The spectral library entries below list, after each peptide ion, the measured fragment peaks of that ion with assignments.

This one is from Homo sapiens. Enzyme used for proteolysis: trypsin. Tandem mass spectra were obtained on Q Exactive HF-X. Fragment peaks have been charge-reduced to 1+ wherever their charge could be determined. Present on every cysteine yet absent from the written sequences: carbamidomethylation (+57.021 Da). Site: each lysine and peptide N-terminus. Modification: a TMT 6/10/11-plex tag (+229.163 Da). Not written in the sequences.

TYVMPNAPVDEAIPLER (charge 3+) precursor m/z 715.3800
mz = 102.055; intensity = 6; ann = imm E
mz = 104.053; intensity = 14; ann = imm M
mz = 110.072; intensity = 27
mz = 120.081; intensity = 28
mz = 136.076; intensity = 15; ann = imm Y
mz = 158.093; intensity = 7; ann = y1-NH3
mz = 167.082; intensity = 9
mz = 169.098; intensity = 5; ann = internal-AP
mz = 169.134; intensity = 45; ann = internal-PV-CO
mz = 173.150; intensity = 6
mz = 175.120; intensity = 55; ann = y1
mz = 183.150; intensity = 10; ann = internal-IP-CO
mz = 184.109; intensity = 10; ann = internal-PN-CO
mz = 197.129; intensity = 13; ann = internal-PV
mz = 207.114; intensity = 9
mz = 211.145; intensity = 9; ann = internal-IP
mz = 212.104; intensity = 56; ann = internal-PN
mz = 217.083; intensity = 5; ann = internal-DE-CO
mz = 230.171; intensity = 51; ann = intact tag
mz = 238.119; intensity = 12
mz = 245.078; intensity = 11; ann = internal-DE
mz = 248.182; intensity = 6
mz = 269.125; intensity = 4
mz = 283.141; intensity = 19; ann = internal-PNA
mz = 287.136; intensity = 6; ann = y2-NH3
mz = 304.162; intensity = 4; ann = y2
mz = 312.157; intensity = 27; ann = internal-PVD
mz = 316.115; intensity = 15; ann = internal-DEA
mz = 331.219; intensity = 18; ann = b1
mz = 340.188; intensity = 9; ann = internal-PLE
mz = 358.267; intensity = 7
mz = 375.236; intensity = 7
mz = 376.277; intensity = 10
mz = 441.199; intensity = 10; ann = internal-PVDE
mz = 466.288; intensity = 8; ann = a2
mz = 471.351; intensity = 7
mz = 494.283; intensity = 49; ann = b2
mz = 497.273; intensity = 23; ann = y4-NH3
mz = 504.280; intensity = 15
mz = 512.237; intensity = 12; ann = internal-PVDEA
mz = 514.300; intensity = 59; ann = y4
mz = 565.356; intensity = 18; ann = a3
mz = 590.425; intensity = 6
mz = 593.352; intensity = 97; ann = b3
mz = 618.419; intensity = 7
mz = 619.307; intensity = 4
mz = 627.385; intensity = 13; ann = y5
mz = 696.398; intensity = 7; ann = a4
mz = 698.422; intensity = 22; ann = y6
mz = 704.512; intensity = 8
mz = 724.393; intensity = 100; ann = b4
mz = 818.556; intensity = 5
mz = 822.405; intensity = 9
mz = 827.465; intensity = 26; ann = y7
mz = 846.553; intensity = 4
mz = 931.639; intensity = 6
mz = 935.489; intensity = 20; ann = b6
mz = 942.493; intensity = 35; ann = y8
mz = 951.449; intensity = 6
mz = 1006.526; intensity = 15; ann = b7
mz = 1041.562; intensity = 13; ann = y9
mz = 1098.518; intensity = 6
mz = 1138.614; intensity = 29; ann = y10
mz = 1185.552; intensity = 7
P(correct): 99%